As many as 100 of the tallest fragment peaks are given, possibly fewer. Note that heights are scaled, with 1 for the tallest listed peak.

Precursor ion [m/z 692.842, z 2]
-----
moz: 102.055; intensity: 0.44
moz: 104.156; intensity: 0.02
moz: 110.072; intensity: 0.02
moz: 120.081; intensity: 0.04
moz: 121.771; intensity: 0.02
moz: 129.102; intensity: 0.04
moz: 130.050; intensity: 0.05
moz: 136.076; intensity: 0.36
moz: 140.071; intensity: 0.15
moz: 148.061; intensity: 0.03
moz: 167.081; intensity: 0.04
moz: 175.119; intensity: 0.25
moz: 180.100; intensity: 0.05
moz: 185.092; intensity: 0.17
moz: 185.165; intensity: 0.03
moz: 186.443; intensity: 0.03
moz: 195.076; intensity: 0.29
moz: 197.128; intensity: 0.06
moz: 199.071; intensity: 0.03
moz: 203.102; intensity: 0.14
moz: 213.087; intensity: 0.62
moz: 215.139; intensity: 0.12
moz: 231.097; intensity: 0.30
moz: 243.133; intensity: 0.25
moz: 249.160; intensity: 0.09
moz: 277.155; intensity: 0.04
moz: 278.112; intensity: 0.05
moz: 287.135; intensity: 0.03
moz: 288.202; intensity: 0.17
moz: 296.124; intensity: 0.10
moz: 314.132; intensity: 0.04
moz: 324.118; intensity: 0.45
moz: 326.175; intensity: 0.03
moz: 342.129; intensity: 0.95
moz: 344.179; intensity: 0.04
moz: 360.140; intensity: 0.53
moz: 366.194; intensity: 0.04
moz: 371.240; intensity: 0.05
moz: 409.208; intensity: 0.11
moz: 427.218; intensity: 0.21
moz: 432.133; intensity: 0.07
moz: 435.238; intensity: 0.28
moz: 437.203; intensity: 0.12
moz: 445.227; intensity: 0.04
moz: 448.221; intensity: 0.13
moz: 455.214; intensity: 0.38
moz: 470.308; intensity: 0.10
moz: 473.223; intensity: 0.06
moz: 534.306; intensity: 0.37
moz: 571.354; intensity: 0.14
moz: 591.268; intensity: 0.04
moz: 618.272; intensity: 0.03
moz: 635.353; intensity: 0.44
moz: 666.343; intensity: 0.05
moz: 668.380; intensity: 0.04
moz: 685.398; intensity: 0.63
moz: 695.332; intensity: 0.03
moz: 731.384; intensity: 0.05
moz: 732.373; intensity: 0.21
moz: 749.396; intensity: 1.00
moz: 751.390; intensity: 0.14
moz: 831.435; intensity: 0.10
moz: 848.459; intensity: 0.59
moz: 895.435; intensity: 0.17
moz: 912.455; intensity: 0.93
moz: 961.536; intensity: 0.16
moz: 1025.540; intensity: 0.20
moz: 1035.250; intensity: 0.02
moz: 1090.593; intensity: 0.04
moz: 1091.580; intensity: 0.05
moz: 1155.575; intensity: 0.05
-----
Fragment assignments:
- 175.119: y1 +R
- 288.202: y2 +L
- 435.238: y3 +M[Oxidation]
- 534.306: y4 +V
- 635.353: y5 +T
- 749.396: y6 +N
- 912.455: y7 +Y
- 1025.540: y8 +L
- 231.097: b2 +ET
- 360.140: b3 +E
- 473.223: b4 +L
- 371.240: y3-CH4SO
- 470.308: y4-CH4SO
- 571.354: y5-CH4SO
- 685.398: y6-CH4SO
- 731.384: y6-H2O
- 732.373: y6-NH3
- 366.194: y6-H2O++
- 848.459: y7-CH4SO
- 895.435: y7-NH3
- 448.221: y7-NH3++
- 1090.593: y9-CH4SO
- 213.087: b2-H2O
- 342.129: b3-H2O
- 455.214: b4-H2O
- 618.272: b5-H2O
- 102.055: a1
- 203.102: a2
- 445.227: a4
- 215.139: int EL-CO
- 243.133: int EL
- 249.160: int LY-CO
- 277.155: int LY
- 278.112: int YN
- 344.179: int TEL
- 136.076: immonium Y
Top candidate: ETELYNTVM[Oxidation]LR
Posterior probability: 99%
Mods: oxidation on M9
Elemental formula: C59H97N15O21S
Calculated mass: 1383.6704 Da
Protein match: Activin receptor type-1 (ACVR1, Q04771)
Position in protein: 248-258
Organism: Homo sapiens
Precursor neutral mass: 1383.669 Da
Order not shown by the fragments: E1-T2

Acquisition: Organism of origin: Homo sapiens. Experimental condition: extract: multidrug inhibitor bead kinase enrichment; method: 2 m monolithic silica-C18 column, Q Exactive. Proteolytic enzyme: trypsin. Ions fragmented via HCD.